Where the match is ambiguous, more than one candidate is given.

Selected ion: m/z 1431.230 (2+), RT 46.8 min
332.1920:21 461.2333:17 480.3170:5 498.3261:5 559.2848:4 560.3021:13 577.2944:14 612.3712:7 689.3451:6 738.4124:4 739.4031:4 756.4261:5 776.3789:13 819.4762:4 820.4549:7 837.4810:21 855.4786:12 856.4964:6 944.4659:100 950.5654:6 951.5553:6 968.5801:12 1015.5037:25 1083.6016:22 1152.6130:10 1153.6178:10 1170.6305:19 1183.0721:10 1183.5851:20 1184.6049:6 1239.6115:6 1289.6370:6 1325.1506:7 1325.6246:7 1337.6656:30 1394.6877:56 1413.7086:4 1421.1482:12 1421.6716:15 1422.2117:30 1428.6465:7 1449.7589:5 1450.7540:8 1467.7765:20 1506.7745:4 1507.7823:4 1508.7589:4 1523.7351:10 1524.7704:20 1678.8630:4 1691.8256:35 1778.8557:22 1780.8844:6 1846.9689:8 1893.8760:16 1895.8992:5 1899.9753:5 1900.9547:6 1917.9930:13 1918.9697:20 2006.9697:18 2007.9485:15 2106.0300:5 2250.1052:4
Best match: VLATLNGSVLDSPAEGPGPAAPASEVEGQK - very strong
Molecular formula: C123H201N33O45
Monoisotopic mass: 2860.4454 Da
Cleavages seen: 20 of 29
Organism: Homo sapiens
Assignments: 332.1920 y3, 461.2333 y4, 480.3170 b5-H2O, 498.3261 b5, 560.3021 y5, 612.3712 b6, 689.3451 y6, 738.4124 b8-H2O, 739.4031 b8-NH3, 756.4261 b8, 776.3789 y7, 837.4810 b9-H2O, 855.4786 b9, 944.4659 y9, 950.5654 b10-H2O, 951.5553 b10-NH3, 968.5801 b10, 1015.5037 y10, 1083.6016 b11, 1152.6130 b12-H2O, 1153.6178 b12-NH3, 1170.6305 b12, 1183.5851 y12, 1289.6370 y27++, 1325.1506 y28++, 1337.6656 y14, 1394.6877 y15, 1422.2117 parent-H2O++, 1449.7589 b15-H2O, 1450.7540 b15-NH3, 1467.7765 b15, 1506.7745 b16-H2O, 1507.7823 b16-NH3, 1523.7351 y16, 1524.7704 b16, 1678.8630 b18, 1691.8256 y18, 1778.8557 y19, 1846.9689 b20, 1893.8760 y20, 1899.9753 b21-H2O, 1900.9547 b21-NH3, 1917.9930 b21, 2006.9697 y21, 2106.0300 y22, 2250.1052 y24

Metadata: The material is from Homo sapiens. Note that fragmentation was by HCD.